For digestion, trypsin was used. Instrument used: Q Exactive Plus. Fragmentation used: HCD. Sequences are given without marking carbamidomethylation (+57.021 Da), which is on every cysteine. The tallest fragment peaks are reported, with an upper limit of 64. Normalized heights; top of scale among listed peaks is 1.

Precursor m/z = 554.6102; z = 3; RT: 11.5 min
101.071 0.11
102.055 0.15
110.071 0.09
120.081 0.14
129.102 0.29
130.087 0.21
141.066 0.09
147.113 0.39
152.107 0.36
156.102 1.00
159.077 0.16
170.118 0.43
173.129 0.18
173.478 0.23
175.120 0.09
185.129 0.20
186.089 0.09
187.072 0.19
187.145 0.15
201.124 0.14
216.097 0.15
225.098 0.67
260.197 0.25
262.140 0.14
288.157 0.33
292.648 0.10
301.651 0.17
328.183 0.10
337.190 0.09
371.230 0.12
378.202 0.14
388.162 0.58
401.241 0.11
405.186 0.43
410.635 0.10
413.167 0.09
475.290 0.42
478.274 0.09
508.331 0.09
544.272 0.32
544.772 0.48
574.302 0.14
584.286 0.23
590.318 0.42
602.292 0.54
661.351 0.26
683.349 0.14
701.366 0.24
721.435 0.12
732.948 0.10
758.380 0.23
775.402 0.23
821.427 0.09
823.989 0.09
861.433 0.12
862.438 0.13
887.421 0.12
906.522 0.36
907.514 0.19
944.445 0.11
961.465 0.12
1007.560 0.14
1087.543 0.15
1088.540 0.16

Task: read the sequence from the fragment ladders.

A neutral mass of 1660.809 Da follows from the precursor at m/z 554.6102 with charge 3+.

From a start of water plus a proton (19.018), the y ions read from the C-terminal end:
y1 147.113: +128.095 = K
y2 260.197: +113.084 = L/I
y4 475.290: +215.093 = tentatively N + T, or Q + S, order unknown
y5 590.318: +115.028 = D
y6 661.351: +71.033 = A
y7 775.402: +114.051 = N
y ion 961.465: +186.063 = tentatively W, or A + D, or E + G, order unknown
What remains between the final y ion and the whole peptide (MH+)? 700.35 = a gap (residues unknown)

b ladder, starting at 1.007 for a proton, read from the N-terminus:
b2 225.098: +224.091 = tentatively H + S, order unknown
b3 388.162: +163.064 = Y
b ion 602.292: +214.130 = tentatively L/I + T, order unknown
b ion 701.366: +99.074 = V
b ion 758.380: +57.014 = G
b ion 887.421: +129.041 = E

The steps fix [224.091 Da]Y[214.130 Da]VGENAD[215.093 Da]LK, where a mass stands for residues that they leave open. Each L may be isoleucine.

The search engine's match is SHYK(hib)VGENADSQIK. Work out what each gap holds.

224.091 Da is SH, whose residues add up to 224.091.
214.130 Da is K(hib), whose residues add up to 214.132.
215.093 Da is SQ, whose residues add up to 215.091.
The whole peptide comes to 1660.806 Da, against 1660.809 measured.

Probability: 90%
Annotated peaks:
imm Q: 101.071
imm E: 102.055
imm H: 110.071
y1-H2O: 129.102
y1-NH3: 130.087
y1: 147.113
GE-CO internal: 159.077
NA internal: 186.089
GE internal: 187.072
SQ internal: 216.097
b2: 225.098
y2: 260.197
b4-H2O++: 292.648
b4++: 301.651
y3-NH3: 371.230
YK(hib) internal: 378.202
b3: 388.162
y4: 475.290
a4: 574.302
b4-H2O: 584.286
y5: 590.318
b4: 602.292
y6: 661.351
b5-H2O: 683.349
b5: 701.366
b6: 758.380
y7: 775.402
b7: 887.421
y9-NH3: 944.445
y9: 961.465